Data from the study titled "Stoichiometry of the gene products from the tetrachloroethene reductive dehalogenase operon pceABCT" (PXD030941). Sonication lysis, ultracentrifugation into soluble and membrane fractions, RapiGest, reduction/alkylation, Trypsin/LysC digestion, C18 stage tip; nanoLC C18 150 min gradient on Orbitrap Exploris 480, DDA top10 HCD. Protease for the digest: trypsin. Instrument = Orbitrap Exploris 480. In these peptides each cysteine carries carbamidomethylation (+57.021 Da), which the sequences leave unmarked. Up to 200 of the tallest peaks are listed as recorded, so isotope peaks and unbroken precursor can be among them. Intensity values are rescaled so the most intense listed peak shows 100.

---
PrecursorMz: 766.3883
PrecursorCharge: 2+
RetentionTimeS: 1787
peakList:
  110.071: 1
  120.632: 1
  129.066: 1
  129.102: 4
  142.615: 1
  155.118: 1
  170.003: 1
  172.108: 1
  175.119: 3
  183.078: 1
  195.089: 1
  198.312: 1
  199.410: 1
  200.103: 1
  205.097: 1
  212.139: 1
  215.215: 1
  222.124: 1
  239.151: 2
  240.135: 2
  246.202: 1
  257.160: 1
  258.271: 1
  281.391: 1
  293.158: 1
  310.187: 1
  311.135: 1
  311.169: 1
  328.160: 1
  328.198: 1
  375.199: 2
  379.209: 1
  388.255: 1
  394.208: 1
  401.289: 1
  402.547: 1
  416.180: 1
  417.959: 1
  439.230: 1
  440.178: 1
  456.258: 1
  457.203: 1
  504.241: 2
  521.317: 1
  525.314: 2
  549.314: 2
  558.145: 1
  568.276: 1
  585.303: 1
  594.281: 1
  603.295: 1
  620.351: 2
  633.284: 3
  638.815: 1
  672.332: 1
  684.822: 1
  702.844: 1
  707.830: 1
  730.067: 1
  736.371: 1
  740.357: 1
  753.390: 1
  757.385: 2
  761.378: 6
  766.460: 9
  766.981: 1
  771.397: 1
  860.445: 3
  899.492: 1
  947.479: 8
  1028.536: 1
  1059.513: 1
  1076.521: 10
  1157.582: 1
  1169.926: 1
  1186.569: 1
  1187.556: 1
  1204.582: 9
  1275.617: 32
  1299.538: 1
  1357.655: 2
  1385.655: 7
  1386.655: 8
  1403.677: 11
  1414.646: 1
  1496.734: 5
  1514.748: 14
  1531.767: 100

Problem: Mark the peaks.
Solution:
ion	m/z
internal QA-CO	172.108
y1	175.119
internal QA	200.103
b2-H2O	239.151
b2-NH3	240.135
b2	257.160
b3-H2O	310.187
b3-NH3	311.169
internal QAQ	328.160
b3	328.198
y3	375.199
internal AQES	416.180
b4-NH3	439.230
b4	456.258
internal QAQE	457.203
y4	504.241
b5-NH3	568.276
b5	585.303
y10-NH3(2+)	594.281
y5	633.284
b6	672.332
b7-H2O	753.390
precursor-H2O(2+)	757.385
y6	761.378
b7	771.397
y7	860.445
b8	899.492
y8	947.479
b9	1028.536
y9	1076.521
b10	1157.582
y10-H2O	1186.569
y10-NH3	1187.556
y10	1204.582
y11	1275.617
b12	1357.655
y12-H2O	1385.655
y12-NH3	1386.655
y12	1403.677
precursor	1531.767

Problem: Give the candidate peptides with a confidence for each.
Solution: KQAQESVKEEAER, probability 0.99